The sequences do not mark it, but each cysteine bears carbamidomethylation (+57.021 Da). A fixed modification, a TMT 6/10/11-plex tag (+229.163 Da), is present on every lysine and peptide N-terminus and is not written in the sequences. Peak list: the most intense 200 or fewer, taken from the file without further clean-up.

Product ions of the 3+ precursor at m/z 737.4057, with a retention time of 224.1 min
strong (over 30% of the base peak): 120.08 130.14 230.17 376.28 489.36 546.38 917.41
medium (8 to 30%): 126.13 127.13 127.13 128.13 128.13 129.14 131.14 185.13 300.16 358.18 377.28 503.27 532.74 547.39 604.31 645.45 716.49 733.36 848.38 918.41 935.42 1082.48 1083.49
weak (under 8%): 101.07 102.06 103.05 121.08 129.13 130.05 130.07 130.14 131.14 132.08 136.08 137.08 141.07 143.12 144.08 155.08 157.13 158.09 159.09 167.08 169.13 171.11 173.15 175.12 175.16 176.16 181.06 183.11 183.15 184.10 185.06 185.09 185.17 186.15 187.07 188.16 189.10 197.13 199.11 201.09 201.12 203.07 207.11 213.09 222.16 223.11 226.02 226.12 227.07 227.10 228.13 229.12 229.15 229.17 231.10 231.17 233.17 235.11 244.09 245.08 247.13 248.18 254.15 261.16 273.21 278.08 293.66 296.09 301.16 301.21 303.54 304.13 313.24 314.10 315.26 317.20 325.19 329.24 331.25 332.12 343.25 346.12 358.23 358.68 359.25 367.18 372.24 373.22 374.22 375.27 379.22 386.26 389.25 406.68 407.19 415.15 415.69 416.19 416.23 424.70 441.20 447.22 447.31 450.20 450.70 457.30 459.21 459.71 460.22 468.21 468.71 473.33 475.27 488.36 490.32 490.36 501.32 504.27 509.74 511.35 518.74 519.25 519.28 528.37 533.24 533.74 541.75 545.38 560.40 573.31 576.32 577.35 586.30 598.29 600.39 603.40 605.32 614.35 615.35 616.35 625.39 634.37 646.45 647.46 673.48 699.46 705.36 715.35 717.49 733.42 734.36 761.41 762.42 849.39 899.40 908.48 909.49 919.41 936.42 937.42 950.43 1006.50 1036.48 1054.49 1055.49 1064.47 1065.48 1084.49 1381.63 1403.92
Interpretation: SGETEDSFIADLAVGLK 0.99
Modifications: only the fixed ones
Error: +3.1 ppm
Matched intensity: 79%
Backbone bonds with an ion: 14 of 16
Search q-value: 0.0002
Ions assigned: y1 (376.28), y2 (489.36), y3 (546.38), y4 (645.45), y5 (716.49), b1 (317.20), b2 (374.22), b3 (503.27), b4 (604.31), b5 (733.36), b6 (848.38), b7 (935.42), b8 (1082.48), b11 (1381.63), y1-NH3 (359.25), y3-H2O (528.37), y5-NH3 (699.46), b4-H2O (586.30), b5-H2O (715.35), b7-H2O (917.41), b8-H2O (1064.47), a3 (475.27), a4 (576.32), a5 (705.36), a8 (1054.49), int AV-CO (143.12), int IA-CO (157.13), int AV (171.11), int DS-H2O (185.06), int IA (185.13), int GE (187.07), int DL-CO (201.12), int DS (203.07), int SF-CO (207.11), int ET-H2O (213.09), int ED-H2O (227.07), int AVG (228.13), int DL (229.12), int ET (231.10), int FI-CO (233.17), int SF (235.11), int ED (245.08), int FI (261.16), int IAD (300.16), int TED (346.12), int FIAD (447.22), immonium E (102.06), immonium F (120.08), whole tag (230.17), reporter (126.13), reporter (127.13), reporter (127.13), reporter (128.13), reporter (128.13), reporter (129.13), reporter (129.14), reporter (130.14), reporter (130.14), reporter (131.14), reporter (131.14), immonium F 13C (121.08), whole tag 13C (231.17), int IAD 13C (301.16), y1 13C (377.28), y2 13C (490.36), b3 13C (504.27), y3 13C (547.39), b4 13C (605.32), y4 13C (646.45), y4 13C2 (647.46), y5 13C (717.49), b5 13C (734.36), b6 13C (849.39), b7-H2O 13C (918.41), b7-H2O 13C2 (919.41), b7 13C (936.42), b7 13C2 (937.42), a8 13C (1055.49), b8-H2O 13C (1065.48), b8 13C (1083.49), b8 13C2 (1084.49)

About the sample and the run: The specimen is from Emiliania huxleyi. Cleavage enzyme: trypsin. MS2 spectra: HCD, acquired on Q Exactive HF.